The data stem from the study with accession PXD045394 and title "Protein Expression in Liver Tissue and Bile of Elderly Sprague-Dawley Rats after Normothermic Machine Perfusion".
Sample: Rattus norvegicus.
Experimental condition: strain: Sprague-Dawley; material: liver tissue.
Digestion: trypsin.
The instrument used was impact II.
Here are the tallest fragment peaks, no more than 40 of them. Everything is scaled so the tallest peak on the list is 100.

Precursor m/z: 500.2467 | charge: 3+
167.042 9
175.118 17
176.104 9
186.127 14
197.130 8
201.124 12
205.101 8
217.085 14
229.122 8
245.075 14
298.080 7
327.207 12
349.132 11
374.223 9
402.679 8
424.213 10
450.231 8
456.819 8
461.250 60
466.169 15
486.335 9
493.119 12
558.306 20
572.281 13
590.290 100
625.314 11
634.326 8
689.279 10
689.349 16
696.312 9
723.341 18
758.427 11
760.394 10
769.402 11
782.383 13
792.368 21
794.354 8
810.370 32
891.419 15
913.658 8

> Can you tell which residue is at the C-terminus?
Arginine, i.e. R.

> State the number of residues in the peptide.
14 residues.

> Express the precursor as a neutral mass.
The calculation (m/z − 1.00728) × 3 returns 1497.718 Da.

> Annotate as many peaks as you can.
- y5+, 590.290
- y4+, 461.250
- b8+, 810.370
- b8-H2O+, 792.368
- b7+, 723.341
- y1+, 175.118
- y6+, 689.349
- y8+, 891.419
- a2+, 186.127
- y5-H2O+, 572.281
- a8+, 782.383
- b3+, 327.207

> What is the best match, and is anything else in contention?
NVIHGSDSVESAQR - secure